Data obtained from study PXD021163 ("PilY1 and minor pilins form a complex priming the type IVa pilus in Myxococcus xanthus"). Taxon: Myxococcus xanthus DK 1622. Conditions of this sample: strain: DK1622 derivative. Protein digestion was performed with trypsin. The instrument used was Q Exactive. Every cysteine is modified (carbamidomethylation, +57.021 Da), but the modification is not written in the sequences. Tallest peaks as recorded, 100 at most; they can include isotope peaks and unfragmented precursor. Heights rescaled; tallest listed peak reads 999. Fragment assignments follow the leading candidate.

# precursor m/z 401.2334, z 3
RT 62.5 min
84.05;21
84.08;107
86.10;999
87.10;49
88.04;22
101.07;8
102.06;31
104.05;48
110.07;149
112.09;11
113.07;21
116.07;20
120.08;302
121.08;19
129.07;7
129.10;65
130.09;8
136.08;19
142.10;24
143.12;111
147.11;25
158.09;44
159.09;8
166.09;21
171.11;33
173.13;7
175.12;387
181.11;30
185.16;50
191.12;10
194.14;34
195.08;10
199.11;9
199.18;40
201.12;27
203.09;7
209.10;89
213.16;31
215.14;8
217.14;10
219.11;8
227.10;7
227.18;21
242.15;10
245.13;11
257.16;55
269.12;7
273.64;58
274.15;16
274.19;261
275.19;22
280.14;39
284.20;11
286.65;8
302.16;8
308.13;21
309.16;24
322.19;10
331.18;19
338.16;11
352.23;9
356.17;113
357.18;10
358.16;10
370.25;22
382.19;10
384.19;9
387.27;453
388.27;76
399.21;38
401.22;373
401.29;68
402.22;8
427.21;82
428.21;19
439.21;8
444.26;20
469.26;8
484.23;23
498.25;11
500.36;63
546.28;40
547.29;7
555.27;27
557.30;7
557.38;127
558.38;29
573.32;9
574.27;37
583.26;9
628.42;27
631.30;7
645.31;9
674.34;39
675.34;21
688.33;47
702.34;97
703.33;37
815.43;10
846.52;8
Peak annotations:
* 175.12 = y1 +R
* 274.19 = y2 +V
* 387.27 = y3 +L
* 194.14 = y3++
* 500.36 = y4 +L
* 557.38 = y5 +G
* 628.42 = y6 +A
* 846.52 = y8 +AF
* 219.11 = b2 +FA
* 356.17 = b3 +H
* 427.21 = b4 +A
* 645.31 = b6 +FA
* 702.34 = b7 +G
* 158.09 = y1-NH3
* 257.16 = y2-NH3
* 370.25 = y3-NH3
* 338.16 = b3-H2O
* 399.21 = b8-H2O++
* 191.12 = a2
* 674.34 = a7
* 101.07 = internal-AG-CO
* 129.07 = internal-AG
* 143.12 = internal-GL-CO
* 171.11 = internal-GL
* 181.11 = internal-AH-CO
* 185.16 = internal-LV-CO
* 199.18 = internal-LL-CO
* 209.10 = internal-AH
* 213.16 = internal-LV
* 227.18 = internal-LL
* 242.15 = internal-AGL
* 280.14 = internal-AHA
* 284.20 = internal-GLL
* 86.10 = imm L/I
* 110.07 = imm H
* 112.09 = imm R-NH3
* 120.08 = imm F
* 87.10 = imm L/I M+1
* 121.08 = imm F M+1
* 275.19 = y2 M+1
* 357.18 = b3 M+1
* 388.27 = y3 M+1
* 428.21 = b4 M+1
* 558.38 = y5 M+1
* 675.34 = a7 M+1
* 703.33 = b7 M+1
Peptide: FAHAFAGLLVR, probability 0.99
PTMs: none; Molecular formula: C58H88N16O12; Precursor error: +1.3 ppm; Intensity explained: 74%; Cleavages seen: 9 of 10; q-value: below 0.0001; Residues whose order the peaks leave open: F1-A2